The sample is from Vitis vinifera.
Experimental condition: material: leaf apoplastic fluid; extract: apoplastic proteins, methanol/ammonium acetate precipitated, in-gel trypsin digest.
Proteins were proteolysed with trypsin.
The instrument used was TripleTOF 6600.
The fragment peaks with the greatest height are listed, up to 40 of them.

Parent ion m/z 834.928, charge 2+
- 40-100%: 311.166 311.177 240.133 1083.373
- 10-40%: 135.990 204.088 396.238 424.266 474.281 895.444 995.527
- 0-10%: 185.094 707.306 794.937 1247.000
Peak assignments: [(185.094, "int PS"), (240.133, "b2"), (311.177, "b3"), (424.266, "b4"), (995.527, "y9")]
Sequence: (+26)-VNALYSTPSIYTDAK
Match confidence: about even, 40%
Also possible: another sequence or form (about even, 60%)